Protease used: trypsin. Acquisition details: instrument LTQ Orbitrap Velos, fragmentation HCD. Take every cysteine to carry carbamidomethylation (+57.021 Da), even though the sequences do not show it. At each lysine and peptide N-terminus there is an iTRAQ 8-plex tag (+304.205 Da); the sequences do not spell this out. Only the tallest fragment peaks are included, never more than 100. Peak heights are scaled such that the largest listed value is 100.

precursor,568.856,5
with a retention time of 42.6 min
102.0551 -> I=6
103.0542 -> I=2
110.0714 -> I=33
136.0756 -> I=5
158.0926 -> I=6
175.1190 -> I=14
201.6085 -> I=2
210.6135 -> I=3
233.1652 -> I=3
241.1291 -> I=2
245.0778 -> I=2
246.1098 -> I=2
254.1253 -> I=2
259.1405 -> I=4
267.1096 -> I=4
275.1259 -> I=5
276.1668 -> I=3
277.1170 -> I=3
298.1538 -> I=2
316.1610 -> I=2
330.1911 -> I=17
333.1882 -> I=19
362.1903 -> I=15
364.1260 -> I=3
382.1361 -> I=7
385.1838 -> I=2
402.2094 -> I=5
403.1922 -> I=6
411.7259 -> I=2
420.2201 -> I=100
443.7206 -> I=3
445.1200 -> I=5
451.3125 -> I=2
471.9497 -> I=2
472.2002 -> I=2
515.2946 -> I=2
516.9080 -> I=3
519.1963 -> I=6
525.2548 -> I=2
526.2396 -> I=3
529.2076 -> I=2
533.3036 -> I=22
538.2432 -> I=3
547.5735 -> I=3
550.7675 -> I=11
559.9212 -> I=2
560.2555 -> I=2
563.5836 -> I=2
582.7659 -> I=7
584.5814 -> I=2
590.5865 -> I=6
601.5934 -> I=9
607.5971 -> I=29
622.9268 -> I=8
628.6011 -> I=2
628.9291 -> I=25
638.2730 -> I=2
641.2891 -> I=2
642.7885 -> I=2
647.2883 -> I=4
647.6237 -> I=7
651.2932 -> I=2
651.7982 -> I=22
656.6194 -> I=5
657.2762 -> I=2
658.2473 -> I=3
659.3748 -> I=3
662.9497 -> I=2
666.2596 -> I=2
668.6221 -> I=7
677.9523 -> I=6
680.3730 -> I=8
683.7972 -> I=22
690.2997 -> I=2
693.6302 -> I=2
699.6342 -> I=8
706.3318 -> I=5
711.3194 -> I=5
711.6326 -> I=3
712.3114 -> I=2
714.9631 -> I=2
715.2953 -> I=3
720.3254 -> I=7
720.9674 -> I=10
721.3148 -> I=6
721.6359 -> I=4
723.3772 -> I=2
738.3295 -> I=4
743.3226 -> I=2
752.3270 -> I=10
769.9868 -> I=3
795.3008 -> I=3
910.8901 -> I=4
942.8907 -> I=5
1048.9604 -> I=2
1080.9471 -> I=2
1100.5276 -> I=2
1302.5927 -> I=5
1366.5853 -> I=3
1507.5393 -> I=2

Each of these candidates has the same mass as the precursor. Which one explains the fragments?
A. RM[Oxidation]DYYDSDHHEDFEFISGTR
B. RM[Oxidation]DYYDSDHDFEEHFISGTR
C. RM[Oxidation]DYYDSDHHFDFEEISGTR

Option A: RM[Oxidation]DYYDSDHHEDFEFISGTR.

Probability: 0.99
Fragment ions: 175.1190 (y1) | 276.1668 (y2) | 333.1882 (y3) | 420.2201 (y4) | 210.6135 (y4(2+)) | 533.3036 (y5) | 680.3730 (y6) | 723.3772 (b3) | 362.1903 (b3(2+)) | 443.7206 (b4(2+)) | 525.2548 (b5(2+)) | 582.7659 (b6(2+)) | 1366.5853 (b8) | 683.7972 (b8(2+)) | 752.3270 (b9(2+)) | 547.5735 (b10(3+)) | 590.5865 (b11(3+)) | 942.8907 (b12(2+)) | 628.9291 (b12(3+)) | 677.9523 (b13(3+)) | 1080.9471 (b14(2+)) | 720.9674 (b14(3+)) | 769.9868 (b15(3+)) | 158.0926 (y1-NH3) | 259.1405 (y2-NH3) | 316.1610 (y3-NH3) | 402.2094 (y4-H2O) | 403.1922 (y4-NH3) | 201.6085 (y4-H2O(2+)) | 515.2946 (y5-H2O) | 659.3748 (b3-CH4SO) | 1100.5276 (b6-CH4SO) | 1302.5927 (b8-CH4SO) | 743.3226 (b9-H2O(2+)) | 245.0778 (ED internal) | 246.1098 (SGT internal) | 267.1096 (HE internal) | 275.1259 (HH internal) | 277.1170 (FE internal) | 364.1260 (HED-H2O internal) | 382.1361 (HED internal) | 519.1963 (DHHE internal) | 529.2076 (HEDF internal) | 102.0551 (immonium E) | 110.0714 (immonium H) | 136.0756 (immonium Y)